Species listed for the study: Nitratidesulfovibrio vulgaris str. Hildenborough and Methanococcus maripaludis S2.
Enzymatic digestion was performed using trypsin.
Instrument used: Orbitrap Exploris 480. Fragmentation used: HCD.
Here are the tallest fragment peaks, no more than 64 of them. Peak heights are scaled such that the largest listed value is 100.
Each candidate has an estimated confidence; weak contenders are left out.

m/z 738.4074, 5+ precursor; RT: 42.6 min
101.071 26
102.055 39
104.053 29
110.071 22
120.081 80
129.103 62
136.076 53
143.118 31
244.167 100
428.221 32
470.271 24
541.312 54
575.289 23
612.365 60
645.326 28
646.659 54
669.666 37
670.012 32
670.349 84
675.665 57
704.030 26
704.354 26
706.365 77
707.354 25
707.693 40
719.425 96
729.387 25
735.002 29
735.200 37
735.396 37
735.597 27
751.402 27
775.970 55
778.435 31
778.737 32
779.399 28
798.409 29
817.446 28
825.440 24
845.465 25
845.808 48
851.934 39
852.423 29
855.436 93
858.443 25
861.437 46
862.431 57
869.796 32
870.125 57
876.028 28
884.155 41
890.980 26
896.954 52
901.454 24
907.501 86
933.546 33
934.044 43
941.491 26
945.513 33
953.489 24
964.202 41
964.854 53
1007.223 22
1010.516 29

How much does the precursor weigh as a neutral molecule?
Result 3687.001 Da; calc: (m/z − 1.00728) × 5.

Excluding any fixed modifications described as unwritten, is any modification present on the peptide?
Modifications to report: none.

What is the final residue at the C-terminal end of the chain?
Lysine [K].

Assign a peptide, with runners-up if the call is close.
RLEAAEQGIADFREHVDSLITIPNDRLLSLAPK - 0.99

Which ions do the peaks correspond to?
101.071 = imm(Q), 102.055 = imm(E), 110.071 = imm(H), 120.081 = imm(F), 129.103 = y1-18, 244.167 = y2, 428.221 = b8^2+, 470.271 = b4, 541.312 = b5, 575.289 = b15^3+, 612.365 = y11^2+, 646.659 = b17^3+, 670.349 = b6, 675.665 = b18^3+, 719.425 = y13^2+, 729.387 = b13^2+, 735.002 = precursor-17^5+, 735.200 = precursor-17^5+ iso1, 735.396 = precursor-17^5+ iso2, 735.597 = precursor-17^5+ iso3, 775.970 = y14^2+, 798.409 = b7, 845.465 = y22^3+, 855.436 = b8, 862.431 = b15^2+, 876.028 = y16^2+, 907.501 = y24^3+, 933.546 = y17^2+, 934.044 = y17^2+ iso1, 964.202 = y26^3+

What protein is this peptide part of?
Cell division protein FtsZ (ftsZ, Q728V3, Nitratidesulfovibrio vulgaris), residues 143 to 175.

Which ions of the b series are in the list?
b4, b5, b6, b7, b8, b13, b15, b17 and b18.

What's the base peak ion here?
m/z 244.167: y2, the last 2 residues (PK), charge 1+.

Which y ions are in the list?
y2, y11, y13, y14, y16, y17, y22, y24 and y26.